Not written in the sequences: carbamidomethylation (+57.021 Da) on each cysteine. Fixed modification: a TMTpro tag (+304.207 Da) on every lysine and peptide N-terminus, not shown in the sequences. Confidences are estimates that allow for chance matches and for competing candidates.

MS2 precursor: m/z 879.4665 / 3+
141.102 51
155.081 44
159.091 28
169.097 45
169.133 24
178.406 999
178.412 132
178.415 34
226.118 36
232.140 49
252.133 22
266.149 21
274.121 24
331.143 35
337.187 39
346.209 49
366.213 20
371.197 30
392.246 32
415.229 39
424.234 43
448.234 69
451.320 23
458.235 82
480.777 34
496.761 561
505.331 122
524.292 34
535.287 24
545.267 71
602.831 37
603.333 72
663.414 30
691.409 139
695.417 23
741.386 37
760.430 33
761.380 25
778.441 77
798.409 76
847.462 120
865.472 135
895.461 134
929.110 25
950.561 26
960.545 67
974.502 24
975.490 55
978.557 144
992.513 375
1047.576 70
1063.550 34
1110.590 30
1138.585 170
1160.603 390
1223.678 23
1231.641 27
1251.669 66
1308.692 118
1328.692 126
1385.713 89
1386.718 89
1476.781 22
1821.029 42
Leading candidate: SLWSSLCLGPAPAPPGPVSPEGR, 99%
PTMs: only the fixed ones | Chemical formula: C112[13C]7H187N29[15N]2O34S | Precursor mass error: +0.9 ppm | Intensity explained: 70% | Backbone bonds with an ion: 19 of 22 | Residues whose order the peaks leave open: P17-V18, P20-E21, G22-R23
Assigned peaks:
141.102,PA-CO internal
155.081,GP internal
159.091,Imm-W
169.097,PA internal
226.118,GPA internal
232.140,y2+
252.133,PPG internal
266.149,PAP internal
274.121,LC internal
331.143,CLG internal
337.187,PAPA internal
371.197,y7++
392.246,b1+
448.234,y9++
458.235,y4+
496.761,y10++
505.331,b2+
535.287,PPGPVS internal
545.267,y5+
663.414,a3+
691.409,b3+
741.386,y7+
760.430,b4-H2O+
778.441,b4+
798.409,y8+
847.462,b5-H2O+
865.472,b5+
895.461,y9+
950.561,a6+
960.545,b6-H2O+
974.502,y10-H2O+
975.490,y10-NH3+
978.557,b6+
992.513,y10+
1063.550,y11+
1110.590,a7+
1138.585,b7+
1160.603,y12+
1223.678,a8+
1231.641,y13+
1251.669,b8+
1308.692,b9+
1328.692,y14+
1385.713,y15+
1386.718,y15+ iso1
1476.781,b11+

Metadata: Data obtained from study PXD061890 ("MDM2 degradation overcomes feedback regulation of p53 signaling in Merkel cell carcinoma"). In terms of species, the sample is from Homo sapiens. Proteins were proteolysed with trypsin. Acquisition details: instrument Orbitrap Fusion Lumos, fragmentation HCD.